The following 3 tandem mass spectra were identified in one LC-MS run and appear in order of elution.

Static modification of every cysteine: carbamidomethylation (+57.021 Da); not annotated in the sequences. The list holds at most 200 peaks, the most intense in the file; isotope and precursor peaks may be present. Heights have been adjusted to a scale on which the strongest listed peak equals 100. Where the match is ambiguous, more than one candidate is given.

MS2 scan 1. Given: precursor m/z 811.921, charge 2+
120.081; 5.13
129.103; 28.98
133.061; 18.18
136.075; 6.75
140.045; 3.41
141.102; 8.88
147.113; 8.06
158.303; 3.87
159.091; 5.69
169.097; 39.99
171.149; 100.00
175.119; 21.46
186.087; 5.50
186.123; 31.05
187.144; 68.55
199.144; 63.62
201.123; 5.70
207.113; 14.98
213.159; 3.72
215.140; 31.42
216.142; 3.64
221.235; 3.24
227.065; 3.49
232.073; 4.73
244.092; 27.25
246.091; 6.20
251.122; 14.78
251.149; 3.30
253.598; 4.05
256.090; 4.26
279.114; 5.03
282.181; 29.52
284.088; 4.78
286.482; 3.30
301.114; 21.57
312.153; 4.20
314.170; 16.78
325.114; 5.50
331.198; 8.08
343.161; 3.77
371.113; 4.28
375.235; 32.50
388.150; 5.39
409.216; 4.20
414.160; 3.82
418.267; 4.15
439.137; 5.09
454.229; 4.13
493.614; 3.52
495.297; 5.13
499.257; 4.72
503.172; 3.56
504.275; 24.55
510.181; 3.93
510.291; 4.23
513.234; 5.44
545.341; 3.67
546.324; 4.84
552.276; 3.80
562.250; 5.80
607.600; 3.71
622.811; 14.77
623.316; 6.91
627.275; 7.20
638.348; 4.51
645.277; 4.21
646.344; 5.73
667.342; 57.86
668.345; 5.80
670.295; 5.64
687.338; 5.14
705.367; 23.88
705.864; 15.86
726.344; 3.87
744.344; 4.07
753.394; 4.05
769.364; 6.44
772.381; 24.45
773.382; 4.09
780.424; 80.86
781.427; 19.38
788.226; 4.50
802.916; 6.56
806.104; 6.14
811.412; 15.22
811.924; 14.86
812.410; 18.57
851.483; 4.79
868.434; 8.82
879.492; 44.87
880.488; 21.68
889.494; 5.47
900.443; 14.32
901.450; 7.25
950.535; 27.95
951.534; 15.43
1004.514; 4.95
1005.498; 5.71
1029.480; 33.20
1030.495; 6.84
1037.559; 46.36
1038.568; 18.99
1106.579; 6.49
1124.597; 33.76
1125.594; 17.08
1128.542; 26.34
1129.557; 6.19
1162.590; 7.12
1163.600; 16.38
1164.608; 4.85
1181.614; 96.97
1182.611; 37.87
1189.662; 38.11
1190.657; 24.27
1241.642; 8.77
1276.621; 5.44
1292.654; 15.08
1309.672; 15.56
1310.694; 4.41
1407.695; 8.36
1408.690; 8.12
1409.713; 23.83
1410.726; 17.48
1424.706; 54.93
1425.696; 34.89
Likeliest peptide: VVDQGSSAVLYESLR 99%
Mods: none
Elemental formula: C70H115N19O25
Source protein: G-protein coupled receptors family 1 profile domain-containing protein (NEMVEDRAFT_v1g244471, A7SDA7)
Precursor neutral mass: 1621.827 Da
Ion assignments: 136.075 Y immonium; 171.149 a2; 175.119 y1; 186.087 int(QG); 199.144 b2; 201.123 int(SL); 213.159 int(VL); 244.092 int(DQ); 301.114 int(DQG); 314.170 b3; 343.161 int(VDQ); 375.235 y3; 499.257 b5; 504.275 y4; 646.344 y12-H2O²⁺; 667.342 y5; 668.345 y5 M+1; 726.344 b8-H2O; 744.344 b8; 780.424 y6; 781.427 y6 M+1; 802.916 precursor-H2O²⁺; 811.924 precursor²⁺; 879.492 y7; 880.488 y7 M+1; 950.535 y8; 951.534 y8 M+1; 1037.559 y9; 1038.568 y9 M+1; 1106.579 y10-H2O; 1124.597 y10; 1125.594 y10 M+1; 1163.600 y11-H2O; 1164.608 y11-H2O M+1; 1181.614 y11; 1182.611 y11 M+1; 1292.654 y12-NH3; 1309.672 y12; 1424.706 y13

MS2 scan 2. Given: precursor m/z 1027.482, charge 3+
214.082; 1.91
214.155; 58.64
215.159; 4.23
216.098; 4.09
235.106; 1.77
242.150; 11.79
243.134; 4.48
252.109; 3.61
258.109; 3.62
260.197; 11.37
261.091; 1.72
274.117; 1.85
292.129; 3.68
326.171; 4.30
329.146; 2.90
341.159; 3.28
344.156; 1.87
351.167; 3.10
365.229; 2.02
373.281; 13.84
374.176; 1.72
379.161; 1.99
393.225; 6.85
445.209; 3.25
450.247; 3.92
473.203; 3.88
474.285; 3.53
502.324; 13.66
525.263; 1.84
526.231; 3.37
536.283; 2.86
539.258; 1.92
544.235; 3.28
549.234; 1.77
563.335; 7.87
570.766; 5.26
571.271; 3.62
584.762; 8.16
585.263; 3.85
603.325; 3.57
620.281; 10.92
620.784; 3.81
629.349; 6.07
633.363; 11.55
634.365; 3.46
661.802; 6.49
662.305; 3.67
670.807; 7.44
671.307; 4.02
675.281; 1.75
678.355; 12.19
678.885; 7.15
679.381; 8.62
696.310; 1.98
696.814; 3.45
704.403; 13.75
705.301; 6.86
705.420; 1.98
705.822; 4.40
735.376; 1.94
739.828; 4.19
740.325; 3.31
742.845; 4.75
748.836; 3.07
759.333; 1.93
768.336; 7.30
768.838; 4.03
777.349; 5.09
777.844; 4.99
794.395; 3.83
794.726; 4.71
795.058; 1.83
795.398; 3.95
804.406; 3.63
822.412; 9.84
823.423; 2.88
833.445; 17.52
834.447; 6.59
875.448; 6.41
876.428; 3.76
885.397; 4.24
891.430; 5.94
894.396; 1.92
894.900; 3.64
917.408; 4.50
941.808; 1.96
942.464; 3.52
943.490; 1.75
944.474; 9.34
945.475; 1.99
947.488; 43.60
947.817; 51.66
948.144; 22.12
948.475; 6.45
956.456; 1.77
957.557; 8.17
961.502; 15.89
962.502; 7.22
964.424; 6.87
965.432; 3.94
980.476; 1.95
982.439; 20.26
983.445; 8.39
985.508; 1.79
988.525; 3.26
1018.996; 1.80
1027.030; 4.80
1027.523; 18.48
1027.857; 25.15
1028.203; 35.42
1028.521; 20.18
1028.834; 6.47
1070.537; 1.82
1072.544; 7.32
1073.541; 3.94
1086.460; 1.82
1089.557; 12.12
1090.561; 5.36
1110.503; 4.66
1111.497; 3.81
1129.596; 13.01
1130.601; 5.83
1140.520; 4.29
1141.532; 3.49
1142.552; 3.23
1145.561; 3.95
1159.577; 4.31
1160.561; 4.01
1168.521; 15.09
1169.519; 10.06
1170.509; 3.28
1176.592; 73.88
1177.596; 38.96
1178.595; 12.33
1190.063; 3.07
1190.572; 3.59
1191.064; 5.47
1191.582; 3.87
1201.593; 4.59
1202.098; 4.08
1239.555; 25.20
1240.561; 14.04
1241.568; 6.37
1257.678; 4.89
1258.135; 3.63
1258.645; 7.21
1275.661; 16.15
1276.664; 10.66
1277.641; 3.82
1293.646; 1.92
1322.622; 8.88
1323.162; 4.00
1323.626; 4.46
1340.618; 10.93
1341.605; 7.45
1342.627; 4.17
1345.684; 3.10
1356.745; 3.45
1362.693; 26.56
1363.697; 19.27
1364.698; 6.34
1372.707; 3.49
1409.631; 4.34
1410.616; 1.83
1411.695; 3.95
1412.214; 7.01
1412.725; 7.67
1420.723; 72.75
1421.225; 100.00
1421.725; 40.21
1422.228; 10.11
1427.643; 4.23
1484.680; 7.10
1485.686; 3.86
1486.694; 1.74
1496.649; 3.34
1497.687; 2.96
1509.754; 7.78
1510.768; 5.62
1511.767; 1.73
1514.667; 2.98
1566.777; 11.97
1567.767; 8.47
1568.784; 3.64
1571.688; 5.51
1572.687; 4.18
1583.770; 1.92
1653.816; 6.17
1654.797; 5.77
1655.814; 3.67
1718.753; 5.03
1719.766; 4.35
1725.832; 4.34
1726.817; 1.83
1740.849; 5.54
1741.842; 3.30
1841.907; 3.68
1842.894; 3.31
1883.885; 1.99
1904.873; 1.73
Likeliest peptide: AAIHGLDGSCWATSSGFSVSQQEAMELLK 99%
Mods: only the fixed ones
Elemental formula: C132H206N36O45S2
Source protein: Profilin (NEMVEDRAFT_v1g171063, A7SIX3)
Precursor neutral mass: 3079.424 Da
Ion assignments: 216.098 int(SQ); 235.106 int(FS); 243.134 int(EL); 258.109 int(QE); 260.197 y2; 261.091 int(ME); 274.117 int(SGF-H2O); 292.129 int(SGF); 329.146 int(QEA); 344.156 int(SQQ); 365.229 a4; 373.281 y3; 374.176 int(MEL); 379.161 int(SSGF); 393.225 b4; 445.209 int(AMEL); 450.247 b5; 473.203 int(SQQE); 502.324 y4; 536.283 y9-H2O²⁺; 563.335 b6; 584.762 b11²⁺; 585.263 b11²⁺ M+1; 620.281 b12²⁺; 620.784 b12²⁺ M+1; 633.363 y5; 634.365 y5 M+1; 661.802 b13-H2O²⁺; 662.305 b13-H2O²⁺ M+1; 670.807 b13²⁺; 671.307 b13²⁺ M+1; 678.355 b7; 704.403 y6; 735.376 b8; 748.836 b15-H2O²⁺; 777.349 b16-H2O²⁺; 777.844 b16-H2O²⁺ M+1; 804.406 b9-H2O; 822.412 b9; 833.445 y7; 834.447 y7 M+1; 894.396 b18-H2O²⁺; 894.900 b18-H2O²⁺ M+1; 943.490 y8-H2O; 944.474 y8-NH3; 945.475 y8-NH3 M+1; 961.502 y8; 962.502 y8 M+1; 964.424 b10-H2O; 965.432 b10-H2O M+1; 982.439 b10; 983.445 b10 M+1; 1072.544 y9-NH3; 1073.541 y9-NH3 M+1; 1089.557 y9; 1090.561 y9 M+1; 1140.520 a11; 1141.532 a11 M+1; 1159.577 y10-NH3; 1168.521 b11; 1169.519 b11 M+1; 1176.592 y10; 1177.596 y10 M+1; 1178.595 y10 M+2; 1239.555 b12; 1240.561 b12 M+1; 1241.568 b12 M+2; 1258.645 y11-NH3; 1275.661 y11; 1276.664 y11 M+1; 1340.618 b13; 1362.693 y12; 1363.697 y12 M+1; 1364.698 y12 M+2; 1409.631 b14-H2O; 1427.643 b14; 1496.649 b15-H2O; 1509.754 y13; 1510.768 y13 M+1; 1511.767 y13 M+2; 1514.667 b15; 1566.777 y14; 1567.767 y14 M+1; 1568.784 y14 M+2; 1571.688 b16; 1572.687 b16 M+1; 1653.816 y15; 1718.753 b17; 1719.766 b17 M+1; 1740.849 y16; 1741.842 y16 M+1; 1841.907 y17; 1904.873 b19

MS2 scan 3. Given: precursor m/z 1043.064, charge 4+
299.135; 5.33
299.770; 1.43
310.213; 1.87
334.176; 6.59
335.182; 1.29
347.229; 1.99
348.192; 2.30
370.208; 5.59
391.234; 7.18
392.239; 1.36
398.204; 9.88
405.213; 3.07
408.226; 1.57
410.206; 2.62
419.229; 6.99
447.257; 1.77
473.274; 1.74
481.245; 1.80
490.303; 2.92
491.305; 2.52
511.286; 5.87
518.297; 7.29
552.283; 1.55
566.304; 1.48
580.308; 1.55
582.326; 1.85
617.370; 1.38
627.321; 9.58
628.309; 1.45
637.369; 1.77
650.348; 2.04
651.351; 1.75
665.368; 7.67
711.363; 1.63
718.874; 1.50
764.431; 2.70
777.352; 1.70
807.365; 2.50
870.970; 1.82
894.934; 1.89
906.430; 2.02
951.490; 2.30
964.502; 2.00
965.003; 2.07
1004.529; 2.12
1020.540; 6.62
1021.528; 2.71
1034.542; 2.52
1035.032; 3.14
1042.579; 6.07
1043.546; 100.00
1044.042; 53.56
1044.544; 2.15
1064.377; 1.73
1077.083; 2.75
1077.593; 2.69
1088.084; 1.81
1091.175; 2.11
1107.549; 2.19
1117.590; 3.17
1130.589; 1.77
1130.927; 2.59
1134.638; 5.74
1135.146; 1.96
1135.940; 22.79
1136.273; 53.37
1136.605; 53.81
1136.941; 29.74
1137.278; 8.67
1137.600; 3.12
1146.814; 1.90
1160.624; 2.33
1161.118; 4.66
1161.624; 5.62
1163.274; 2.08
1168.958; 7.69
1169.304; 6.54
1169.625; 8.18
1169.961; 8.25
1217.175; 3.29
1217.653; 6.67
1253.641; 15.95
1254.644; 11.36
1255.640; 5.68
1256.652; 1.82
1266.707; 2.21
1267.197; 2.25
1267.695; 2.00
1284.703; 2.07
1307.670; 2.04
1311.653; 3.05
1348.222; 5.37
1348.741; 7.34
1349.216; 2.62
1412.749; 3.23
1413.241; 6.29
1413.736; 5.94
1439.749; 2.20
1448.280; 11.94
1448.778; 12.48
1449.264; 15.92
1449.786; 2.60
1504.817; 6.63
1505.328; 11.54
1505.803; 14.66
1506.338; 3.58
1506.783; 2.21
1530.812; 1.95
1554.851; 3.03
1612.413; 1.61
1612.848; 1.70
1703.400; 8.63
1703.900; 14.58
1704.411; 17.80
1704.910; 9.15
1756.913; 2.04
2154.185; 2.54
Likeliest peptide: ALAYVFVPSNVIAEYVLSSRPVQWIIPHIVSEEDLSK 90%
Mods: none
Elemental formula: C195H302N46O55
Source protein: Perilipin (NEMVEDRAFT_v1g237612, A7SZB9)
Precursor neutral mass: 4168.227 Da
Ion assignments: 299.135 int(PSN); 334.176 int(AYV); 335.182 int(AYV) M+1; 347.229 y3; 348.192 int(LAY); 391.234 a4; 392.239 a4 M+1; 398.204 int(VPSN); 410.206 int(YVF); 419.229 b4; 447.257 int(LAYV); 481.245 int(AYVF); 490.303 a5; 511.286 int(PSNVI); 518.297 b5; 582.326 int(PSNVIA); 627.321 y11²⁺; 637.369 a6; 665.368 b6; 764.431 b7; 807.365 y7; 906.430 y8; 1130.589 b21-NH3²⁺; 1135.940 y30³⁺; 1136.273 y30³⁺ M+1; 1136.605 y30³⁺ M+2; 1136.941 y30³⁺ M+3; 1160.624 y20²⁺; 1161.118 y20²⁺ M+1; 1161.624 y20²⁺ M+2; 1168.958 y31³⁺; 1217.175 y21²⁺; 1253.641 y11; 1254.644 y11 M+1; 1255.640 y11 M+2; 1256.652 y11 M+3; 1266.707 y22²⁺; 1348.222 y23²⁺; 1412.749 y24²⁺; 1413.241 y24²⁺ M+1; 1413.736 y24²⁺ M+2; 1439.749 y25-NH3²⁺; 1448.280 y25²⁺; 1448.778 y25²⁺ M+1; 1504.817 y26²⁺; 1505.328 y26²⁺ M+1; 1703.400 y30²⁺; 1703.900 y30²⁺ M+1; 1704.411 y30²⁺ M+2; 1704.910 y30²⁺ M+3

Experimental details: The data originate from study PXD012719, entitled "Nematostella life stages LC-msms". The sample is from Nematostella vectensis. Digestion enzyme: trypsin. The measurements used Q Exactive as the mass spectrometer and HCD for fragmentation.